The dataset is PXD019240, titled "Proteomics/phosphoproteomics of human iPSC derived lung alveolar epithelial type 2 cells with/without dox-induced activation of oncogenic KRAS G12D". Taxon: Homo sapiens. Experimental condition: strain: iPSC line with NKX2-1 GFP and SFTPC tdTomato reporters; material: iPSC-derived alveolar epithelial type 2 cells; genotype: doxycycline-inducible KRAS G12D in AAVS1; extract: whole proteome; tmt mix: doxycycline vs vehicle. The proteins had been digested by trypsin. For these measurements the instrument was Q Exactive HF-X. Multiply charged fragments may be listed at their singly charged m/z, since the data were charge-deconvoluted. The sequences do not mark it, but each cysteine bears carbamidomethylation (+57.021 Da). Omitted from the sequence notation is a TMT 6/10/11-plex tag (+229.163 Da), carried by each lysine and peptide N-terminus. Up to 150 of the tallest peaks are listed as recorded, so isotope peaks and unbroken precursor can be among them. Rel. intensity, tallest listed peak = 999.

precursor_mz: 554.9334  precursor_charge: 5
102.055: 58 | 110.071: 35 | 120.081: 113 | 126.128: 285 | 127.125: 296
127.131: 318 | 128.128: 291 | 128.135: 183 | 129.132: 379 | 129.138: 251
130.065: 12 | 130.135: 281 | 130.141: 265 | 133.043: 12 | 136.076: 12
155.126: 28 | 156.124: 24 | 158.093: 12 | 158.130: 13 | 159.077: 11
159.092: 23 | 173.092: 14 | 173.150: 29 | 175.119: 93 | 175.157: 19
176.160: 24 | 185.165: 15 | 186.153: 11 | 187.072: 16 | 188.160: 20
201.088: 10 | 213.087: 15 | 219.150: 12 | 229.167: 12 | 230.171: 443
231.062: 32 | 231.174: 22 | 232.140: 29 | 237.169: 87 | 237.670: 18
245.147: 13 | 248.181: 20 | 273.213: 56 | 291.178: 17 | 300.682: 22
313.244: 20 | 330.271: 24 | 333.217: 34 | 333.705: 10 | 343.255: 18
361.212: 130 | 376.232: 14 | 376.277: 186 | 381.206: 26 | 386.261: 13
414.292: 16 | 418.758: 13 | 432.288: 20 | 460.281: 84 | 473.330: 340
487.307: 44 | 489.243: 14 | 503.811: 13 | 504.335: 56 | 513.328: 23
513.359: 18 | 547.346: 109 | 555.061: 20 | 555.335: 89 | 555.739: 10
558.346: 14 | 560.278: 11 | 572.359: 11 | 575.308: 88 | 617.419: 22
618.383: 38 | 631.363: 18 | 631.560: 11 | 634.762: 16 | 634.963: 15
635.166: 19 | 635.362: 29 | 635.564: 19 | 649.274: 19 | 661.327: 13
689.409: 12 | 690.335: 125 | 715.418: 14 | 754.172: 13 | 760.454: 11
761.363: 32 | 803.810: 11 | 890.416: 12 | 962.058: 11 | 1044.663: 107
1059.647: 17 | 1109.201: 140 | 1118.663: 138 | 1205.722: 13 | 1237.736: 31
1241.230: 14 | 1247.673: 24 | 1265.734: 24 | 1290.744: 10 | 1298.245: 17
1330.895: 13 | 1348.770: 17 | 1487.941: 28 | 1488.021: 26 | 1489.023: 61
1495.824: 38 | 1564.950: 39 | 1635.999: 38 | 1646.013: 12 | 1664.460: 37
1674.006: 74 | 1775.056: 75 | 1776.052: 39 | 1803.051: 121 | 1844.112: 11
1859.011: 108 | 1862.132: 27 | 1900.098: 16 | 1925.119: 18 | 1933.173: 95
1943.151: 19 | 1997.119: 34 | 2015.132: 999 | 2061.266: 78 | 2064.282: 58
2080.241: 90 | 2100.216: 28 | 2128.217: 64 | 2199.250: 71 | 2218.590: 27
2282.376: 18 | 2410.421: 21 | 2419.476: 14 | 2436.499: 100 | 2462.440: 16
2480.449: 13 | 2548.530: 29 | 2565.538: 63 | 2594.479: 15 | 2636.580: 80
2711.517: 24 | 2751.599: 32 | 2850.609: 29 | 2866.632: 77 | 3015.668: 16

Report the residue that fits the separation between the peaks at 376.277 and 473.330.
The interval measures 97.053 and matches proline (P), residue mass 97.053.

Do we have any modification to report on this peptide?
No modifications to list.

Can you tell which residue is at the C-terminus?
Residue: lysine (K).

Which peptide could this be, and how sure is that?
TLEKEAKGEEPDIAVPK - 99%

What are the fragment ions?
102.06  immonium E
126.13  reporter ion
127.13  reporter ion
127.13  reporter ion
128.13  reporter ion
128.14  reporter ion
129.13  reporter ion
129.14  reporter ion
130.14  reporter ion
130.14  reporter ion
230.17  whole tag
231.17  whole tag isotope
237.17  y(2)^2+
237.67  y(2)^2+ isotope
376.28  y(1)
473.33  y(2)
558.35  int KEA
1059.65  b(5)
1487.94  b(7)
1646.01  a(9)
1674.01  b(9)
1775.06  a(10)
1776.05  a(10) isotope
1803.05  b(10)
1900.10  b(11)
1997.12  b(12)-H2O
2015.13  b(12)
2100.22  a(13)
2128.22  b(13)
2199.25  b(14)

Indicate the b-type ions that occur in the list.
b5, b7, b9, b10, b11, b12, b13 and b14.